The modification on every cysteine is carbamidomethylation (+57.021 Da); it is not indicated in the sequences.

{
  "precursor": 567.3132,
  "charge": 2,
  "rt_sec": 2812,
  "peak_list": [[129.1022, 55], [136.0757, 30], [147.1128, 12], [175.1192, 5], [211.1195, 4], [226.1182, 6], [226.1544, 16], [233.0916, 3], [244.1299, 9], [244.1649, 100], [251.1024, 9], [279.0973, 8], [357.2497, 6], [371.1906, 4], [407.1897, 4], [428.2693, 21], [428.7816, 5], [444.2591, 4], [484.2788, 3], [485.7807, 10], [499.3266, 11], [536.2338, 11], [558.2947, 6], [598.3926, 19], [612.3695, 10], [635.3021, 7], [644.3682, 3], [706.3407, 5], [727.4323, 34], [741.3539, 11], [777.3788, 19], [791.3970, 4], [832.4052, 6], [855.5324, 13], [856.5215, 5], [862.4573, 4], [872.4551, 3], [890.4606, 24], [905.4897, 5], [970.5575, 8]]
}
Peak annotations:
* 147.1128 = y1 +K
* 244.1649 = y2 +P
* 357.2497 = y3 +L
* 499.3266 = y5 +AA
* 598.3926 = y6 +V
* 727.4323 = y7 +E
* 855.5324 = y8 +K
* 428.2693 = y8^2
* 970.5575 = y9 +D
* 485.7807 = y9^2
* 279.0973 = b2 +YD
* 407.1897 = b3 +K
* 536.2338 = b4 +E
* 635.3021 = b5 +V
* 706.3407 = b6 +A
* 777.3788 = b7 +A
* 890.4606 = b8 +L
* 129.1022 = y1-H2O
* 226.1544 = y2-H2O
* 872.4551 = b8-H2O
* 251.1024 = a2
* 244.1299 = int DK
* 371.1906 = int EVAA
* 136.0757 = Imm-Y
Candidates:
- YDKEVAALPK (confidence 99%)
Chemical formula: C52H84N12O16
Calculated monoisotopic mass: 1132.6128 Da
Precursor error: -0.9 ppm
Bond coverage: 9 of 9
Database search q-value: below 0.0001
Measured neutral mass: 1132.612 Da

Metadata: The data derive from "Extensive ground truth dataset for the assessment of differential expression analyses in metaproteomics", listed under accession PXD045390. Digested with trypsin. Mass spectrometer: Orbitrap Exploris 480. Fragmentation method: HCD.